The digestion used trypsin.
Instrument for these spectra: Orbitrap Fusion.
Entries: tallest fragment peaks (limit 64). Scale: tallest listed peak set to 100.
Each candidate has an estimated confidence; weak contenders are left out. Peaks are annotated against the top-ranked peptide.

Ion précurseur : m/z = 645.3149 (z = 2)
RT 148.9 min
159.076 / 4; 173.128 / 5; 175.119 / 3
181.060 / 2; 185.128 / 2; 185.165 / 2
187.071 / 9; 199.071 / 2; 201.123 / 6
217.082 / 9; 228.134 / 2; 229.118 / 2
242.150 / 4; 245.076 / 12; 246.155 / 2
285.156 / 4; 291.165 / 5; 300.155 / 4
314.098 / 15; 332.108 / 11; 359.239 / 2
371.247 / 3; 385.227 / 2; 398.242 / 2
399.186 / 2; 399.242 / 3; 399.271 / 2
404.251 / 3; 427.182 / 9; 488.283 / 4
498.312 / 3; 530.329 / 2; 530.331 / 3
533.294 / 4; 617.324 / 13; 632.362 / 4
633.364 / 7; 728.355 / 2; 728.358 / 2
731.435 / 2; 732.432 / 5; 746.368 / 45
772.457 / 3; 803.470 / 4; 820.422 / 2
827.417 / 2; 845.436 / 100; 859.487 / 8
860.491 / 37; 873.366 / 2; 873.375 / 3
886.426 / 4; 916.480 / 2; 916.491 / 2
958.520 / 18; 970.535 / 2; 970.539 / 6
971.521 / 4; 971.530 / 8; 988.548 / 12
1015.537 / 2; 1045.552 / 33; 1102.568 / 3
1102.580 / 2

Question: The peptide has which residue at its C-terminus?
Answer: Arginine, symbol R.

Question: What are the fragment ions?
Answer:
m/z 175.119: y1+ +R
m/z 246.155: y2+ +A
m/z 359.239: y3+ +L
m/z 488.283: y4+ +E
m/z 617.324: y5+ +E
m/z 746.368: y6+ +E
m/z 845.436: y7+ +V
m/z 958.520: y8+ +I
m/z 1045.552: y9+ +S
m/z 245.076: b2+ +DE
m/z 332.108: b3+ +S
m/z 728.358: y6-H2O+
m/z 827.417: y7-H2O+
m/z 314.098: b3-H2O+
m/z 427.182: b4-H2O+
m/z 217.082: a2+
m/z 173.128: int SI-CO
m/z 185.128: int LA
m/z 201.123: int SI
m/z 229.118: int VE

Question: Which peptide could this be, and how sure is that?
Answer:
- DESIVEEELAR	0.99

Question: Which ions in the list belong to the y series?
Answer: y1, y2, y3, y4, y5, y6, y7, y8 and y9.

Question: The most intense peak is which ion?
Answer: m/z: 845.436 | Ion: y7+ | Description: the last 7 residues (VEEELAR), charge 1+

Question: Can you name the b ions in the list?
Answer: b2 and b3.

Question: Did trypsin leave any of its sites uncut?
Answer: No missed cleavages.